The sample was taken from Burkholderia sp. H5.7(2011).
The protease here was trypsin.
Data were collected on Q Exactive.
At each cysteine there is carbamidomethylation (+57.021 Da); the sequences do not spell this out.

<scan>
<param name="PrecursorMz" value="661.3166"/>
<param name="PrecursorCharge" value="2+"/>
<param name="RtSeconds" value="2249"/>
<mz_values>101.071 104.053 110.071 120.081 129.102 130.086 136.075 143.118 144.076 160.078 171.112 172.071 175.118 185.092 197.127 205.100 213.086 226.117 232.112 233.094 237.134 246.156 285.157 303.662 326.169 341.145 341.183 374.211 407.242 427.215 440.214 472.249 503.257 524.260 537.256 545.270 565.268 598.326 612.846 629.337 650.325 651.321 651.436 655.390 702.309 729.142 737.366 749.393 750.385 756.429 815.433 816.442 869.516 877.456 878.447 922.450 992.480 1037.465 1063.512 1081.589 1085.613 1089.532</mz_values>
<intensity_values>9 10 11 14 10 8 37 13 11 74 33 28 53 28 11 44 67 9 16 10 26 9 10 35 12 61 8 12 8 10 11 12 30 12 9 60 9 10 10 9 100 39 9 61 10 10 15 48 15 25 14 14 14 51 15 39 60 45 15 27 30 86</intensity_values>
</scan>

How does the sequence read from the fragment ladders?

Precursor m/z 661.3166, charge 2+, neutral mass 1320.619 Da.

y series, C-terminal end first, starting from the mass of water plus a proton (19.018):
y1 175.118: +156.100 = R
y2 246.156: +71.038 = A
y3 374.211: +128.055 = Q
y4 503.257: +129.046 = E
y5 650.325: +147.068 = F
y6 749.393: +99.068 = V
y7 877.456: +128.063 = Q
y8 992.480: +115.024 = D
y9 1089.532: +97.052 = P
End of the y ladder to MH+: 232.09 = perhaps M + T (order unknown)

What the steps support is [232.09 Da]PDQVFEQAR; they leave the rest open.

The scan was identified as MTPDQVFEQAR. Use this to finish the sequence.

- MT: calculated 232.088, observed 232.09
Its calculated mass is 1320.613 Da, and the precursor gives 1320.619.

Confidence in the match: 0.99
What each peak is: y1 (175.118) | y2 (246.156) | y3 (374.211) | y4 (503.257) | y5 (650.325) | y6 (749.393) | y7 (877.456) | y8 (992.480) | y9 (1089.532) | y9++ (545.270) | b2 (233.094) | a2 (205.100) | internal-PDQ (341.145) | internal-PDQV (440.214) | Imm-Q (101.071) | Imm-M (104.053) | Imm-F (120.081)